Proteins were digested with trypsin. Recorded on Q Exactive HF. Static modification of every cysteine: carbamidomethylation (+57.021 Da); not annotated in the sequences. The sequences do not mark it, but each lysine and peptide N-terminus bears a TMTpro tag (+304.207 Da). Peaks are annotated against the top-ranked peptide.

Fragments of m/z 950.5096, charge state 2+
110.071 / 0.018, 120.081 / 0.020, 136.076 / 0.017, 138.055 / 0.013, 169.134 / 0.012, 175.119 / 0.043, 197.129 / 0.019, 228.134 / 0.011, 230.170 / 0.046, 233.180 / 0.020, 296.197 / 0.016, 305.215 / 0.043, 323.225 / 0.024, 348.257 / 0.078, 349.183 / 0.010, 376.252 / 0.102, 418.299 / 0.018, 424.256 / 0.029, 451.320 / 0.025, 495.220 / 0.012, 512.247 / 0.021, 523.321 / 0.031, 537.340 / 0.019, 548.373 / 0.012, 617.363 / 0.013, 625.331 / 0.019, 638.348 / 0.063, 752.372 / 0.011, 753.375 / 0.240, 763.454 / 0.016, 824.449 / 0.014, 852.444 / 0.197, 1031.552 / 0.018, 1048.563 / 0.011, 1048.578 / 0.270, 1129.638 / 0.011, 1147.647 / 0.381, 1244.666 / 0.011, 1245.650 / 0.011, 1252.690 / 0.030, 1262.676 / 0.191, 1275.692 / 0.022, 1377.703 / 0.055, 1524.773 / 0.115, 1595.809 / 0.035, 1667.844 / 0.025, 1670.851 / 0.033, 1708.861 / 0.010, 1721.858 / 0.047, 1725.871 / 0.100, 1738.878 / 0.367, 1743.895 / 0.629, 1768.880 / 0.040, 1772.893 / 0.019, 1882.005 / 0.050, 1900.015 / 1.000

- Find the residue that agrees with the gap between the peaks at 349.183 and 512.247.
  The distance between the peaks is 163.064, which fits the residue mass of tyrosine (Y), 163.063.

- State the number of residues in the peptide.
  14 residues.

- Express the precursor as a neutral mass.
  Applying (m/z − 1.00728) × 2 yields 1899.005 Da.

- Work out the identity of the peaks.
  175.119 y1+, 349.183 y3+, 512.247 y4+, 625.331 y5+, 1048.578 y9+, 1262.676 y11+, 1377.703 y12+, 1524.773 y13+, 376.252 b1+, 523.321 b2+, 638.348 b3+, 753.375 b4+, 852.444 b5+, 1048.563 b7+, 1275.692 b9+, 495.220 y4-NH3+, 1031.552 y9-NH3+, 1244.666 y11-H2O+, 1245.650 y11-NH3+, 348.257 a1+, 824.449 a5+, 1900.015 prec+, 169.134 int(VP-CO), 197.129 int(VP), 228.134 int(VQ), 296.197 int(VPV), 424.256 int(PVVQ), 537.340 int(PVVQI), 120.081 imm F, 136.076 imm Y, 305.215 cleaved tag

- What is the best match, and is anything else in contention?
  AFDDVPVVQIYSSR [99%]

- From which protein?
  Cytoplasmic linker associated protein 1 (Clasp1, F1LNQ9), residues 305 to 318.

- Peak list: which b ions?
  b1, b2, b3, b4, b5, b7 and b9.